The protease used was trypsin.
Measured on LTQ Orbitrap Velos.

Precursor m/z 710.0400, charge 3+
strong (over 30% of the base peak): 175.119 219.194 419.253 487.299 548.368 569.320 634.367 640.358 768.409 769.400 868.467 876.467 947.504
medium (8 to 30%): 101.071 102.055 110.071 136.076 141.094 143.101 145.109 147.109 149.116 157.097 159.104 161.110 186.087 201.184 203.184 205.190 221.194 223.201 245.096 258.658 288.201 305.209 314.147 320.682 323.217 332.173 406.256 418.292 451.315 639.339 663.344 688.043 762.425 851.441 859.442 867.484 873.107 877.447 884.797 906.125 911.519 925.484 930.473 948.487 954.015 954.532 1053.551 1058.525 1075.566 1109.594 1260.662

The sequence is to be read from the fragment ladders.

Neutral mass 2127.098 Da (precursor m/z 710.0400, 3+).

y series, C-terminal residue first, counted from water plus a proton (19.018):
y1 175.119: +156.101 = R
y2 288.201: +113.082 = L/I
y? 487.299: +199.098 = possibly A + Q
y? 634.367: +147.068 = F
y? 762.425: +128.058 = Q
y? 876.467: +114.042 = N
y? 947.504: +71.037 = A
y? 1075.566: +128.062 = Q
y? 1260.662: +185.096 = possibly A + N, or G + Q
From the end of the y ladder to the whole peptide (MH+): 867.44 = a stretch that the mass alone does not identify

b ladder as read from the N-terminus, with a proton (1.007) as the base:
b1 406.256: +405.249 = T with the terminal +304.21
b2 569.320: +163.064 = Y
b3 640.358: +71.038 = A
b4 769.400: +129.042 = tentatively E
b5 868.467: +99.067 = V
b6 925.484: +57.017 = G
b7 1053.551: +128.067 = Q

These singly charged ions give only part of the sequence: [+304.2054]-TYA<gap 129.042>VGQQANQF<gap 199.098>LR. Leu and Ile weigh the same, so both are written L.

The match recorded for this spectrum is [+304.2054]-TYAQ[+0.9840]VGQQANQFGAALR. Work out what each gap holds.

Gap 129.042 -> Q[+0.9840] (129.043)
Gap 199.098 -> GAA (199.096)
Calculated mass 2127.102 Da; observed 2127.098 Da.

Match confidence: confident
Marked peaks: y1 (175.12) | y2 (288.20) | y5 (487.30) | y6 (634.37) | y7 (762.43) | y8 (876.47) | y9 (947.50) | y10 (1075.57) | y12 (1260.66) | b1 (406.26) | b2 (569.32) | b3 (640.36) | b4 (769.40) | b5 (868.47) | b6 (925.48) | b7 (1053.55) | y8-NH3 (859.44) | y9-NH3 (930.47) | y10-NH3 (1058.53) | b5-NH3 (851.44) | int VG (157.10) | int GQ (186.09) | int GQQ (314.15) | Imm-Q (101.07) | Imm-Y (136.08)